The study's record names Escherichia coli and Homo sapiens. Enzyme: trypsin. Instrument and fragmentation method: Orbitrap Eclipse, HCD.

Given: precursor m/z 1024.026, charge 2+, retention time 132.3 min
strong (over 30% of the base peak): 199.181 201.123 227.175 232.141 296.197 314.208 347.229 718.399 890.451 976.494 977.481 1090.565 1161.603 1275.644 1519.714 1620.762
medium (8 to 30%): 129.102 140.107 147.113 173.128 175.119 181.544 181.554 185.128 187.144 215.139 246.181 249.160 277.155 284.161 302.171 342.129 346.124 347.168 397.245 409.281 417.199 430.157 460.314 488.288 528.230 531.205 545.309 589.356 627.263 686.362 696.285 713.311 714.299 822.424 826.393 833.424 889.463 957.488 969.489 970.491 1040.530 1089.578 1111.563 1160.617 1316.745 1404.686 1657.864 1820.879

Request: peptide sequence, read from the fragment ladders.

At charge 2+, a precursor m/z of 1024.026 gives a neutral mass of 2046.037 Da.

In the y series, reading runs from the C-terminus and begins at water plus a proton (19.018):
y1 147.113: +128.095 = K
y2 246.181: +99.068 = V
y3 347.229: +101.048 = T
y4 460.314: +113.085 = L/I
y5 589.356: +129.042 = E
y6 718.399: +129.043 = E
y7 833.424: +115.025 = a gap consistent with D
y8 890.451: +57.027 = G
y9 977.481: +87.030 = S
y10 1090.565: +113.084 = L/I
y11 1161.603: +71.038 = A
y12 1275.644: +114.041 = N
y13 1404.686: +129.042 = E
y14 1519.714: +115.028 = D
y15 1620.762: +101.048 = T
y17 1820.879: +200.117 = tentatively L/I + S, or T + V, order unknown
Gap between the last y ion and the whole peptide (MH+): 226.17 = a gap consistent with L/I + L/I

In the b series, reading runs from the N-terminus and begins at a proton (1.007):
b2 227.175: +226.168 = a gap consistent with L/I + L/I
b3 314.208: +87.033 = S
b 957.488: +643.280 = an unresolved gap

Given the precursor mass, the b ion at 314.208 and the y ion at 1620.762 break bonds that are 113.08 apart: L/I

Together the steps give [226.168]SLTDENALSG[115.025]EELTVK, with each open stretch written as its mass. Any L could be I.

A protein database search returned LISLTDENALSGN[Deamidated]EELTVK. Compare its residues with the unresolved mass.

226.168 Da is LI, whose residues add up to 226.168.
115.025 Da is N[Deamidated], whose residues add up to 115.027.
Total: 2046.037 Da calculated, 2046.037 Da from the precursor.

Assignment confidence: very strong, 98%
Fragment assignments: 147.113 -> y(1) +K, 246.181 -> y(2) +V, 347.229 -> y(3) +T, 460.314 -> y(4) +L, 589.356 -> y(5) +E, 718.399 -> y(6) +E, 833.424 -> y(7) +N[Deamidated], 890.451 -> y(8) +G, 977.481 -> y(9) +S, 1090.565 -> y(10) +L, 1161.603 -> y(11) +A, 1275.644 -> y(12) +N, 1404.686 -> y(13) +E, 1519.714 -> y(14) +D, 1620.762 -> y(15) +T, 1820.879 -> y(17) +SL, 227.175 -> b(2) +LI, 314.208 -> b(3) +S, 957.488 -> b(9), 129.102 -> y(1)-H2O, 296.197 -> b(3)-H2O, 409.281 -> b(4)-H2O, 199.181 -> a(2), 173.128 -> internal IS-CO, 185.128 -> internal AL, 187.144 -> internal LT-CO, 201.123 -> internal IS, 215.139 -> internal LT, 284.161 -> internal SLT-H2O, 302.171 -> internal SLT, 346.124 -> internal TDE, 417.199 -> internal SLTD, 430.157 -> internal DENA